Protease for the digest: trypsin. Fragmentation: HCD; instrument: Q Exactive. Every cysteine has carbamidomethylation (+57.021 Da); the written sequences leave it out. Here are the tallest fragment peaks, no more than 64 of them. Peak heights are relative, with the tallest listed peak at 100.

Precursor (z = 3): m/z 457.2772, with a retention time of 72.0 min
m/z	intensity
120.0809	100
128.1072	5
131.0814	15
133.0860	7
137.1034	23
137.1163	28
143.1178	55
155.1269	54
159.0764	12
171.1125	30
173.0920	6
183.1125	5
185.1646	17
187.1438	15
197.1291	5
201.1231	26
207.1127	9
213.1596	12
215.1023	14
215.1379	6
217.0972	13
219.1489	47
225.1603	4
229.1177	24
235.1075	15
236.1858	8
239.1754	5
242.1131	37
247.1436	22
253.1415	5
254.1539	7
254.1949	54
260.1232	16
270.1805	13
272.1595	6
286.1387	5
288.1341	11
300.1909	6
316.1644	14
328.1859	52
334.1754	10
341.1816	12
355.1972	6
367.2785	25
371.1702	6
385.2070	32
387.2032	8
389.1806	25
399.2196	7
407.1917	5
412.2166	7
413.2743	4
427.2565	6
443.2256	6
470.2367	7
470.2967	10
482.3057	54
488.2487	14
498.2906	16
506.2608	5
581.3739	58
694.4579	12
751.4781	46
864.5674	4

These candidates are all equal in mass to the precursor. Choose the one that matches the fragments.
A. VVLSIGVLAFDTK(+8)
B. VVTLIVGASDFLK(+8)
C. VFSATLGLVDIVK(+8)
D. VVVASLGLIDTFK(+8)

C; VFSATLGLVDIVK(+8).

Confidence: very high, 99%
Ions assigned: 155.1269 is y1 | 254.1949 is y2 | 367.2785 is y3 | 482.3057 is y4 | 581.3739 is y5 | 694.4579 is y6 | 751.4781 is y7 | 864.5674 is y8 | 247.1436 is b2 | 334.1754 is b3 | 506.2608 is b5 | 137.1163 is y1-H2O | 236.1858 is y2-H2O | 316.1644 is b3-H2O | 387.2032 is b4-H2O | 488.2487 is b5-H2O | 219.1489 is a2 | 131.0814 is internal SA-CO | 143.1178 is internal LG-CO | 159.0764 is internal SA | 171.1125 is internal LG | 173.0920 is internal AT | 185.1646 is internal LV-CO | 187.1438 is internal TL-CO | 197.1291 is internal TL-H2O | 201.1231 is internal DI-CO | 207.1127 is internal FS-CO | 213.1596 is internal LV | 215.1023 is internal VD | 215.1379 is internal TL | 217.0972 is internal FS-H2O | 229.1177 is internal DI | 235.1075 is internal FS | 242.1131 is internal SAT-H2O | 260.1232 is internal SAT | 270.1805 is internal GLV | 272.1595 is internal TLG | 328.1859 is internal LVD | 385.2070 is internal GLVD | 407.1917 is internal FSAT | 427.2565 is internal VDIV | 120.0809 is immonium F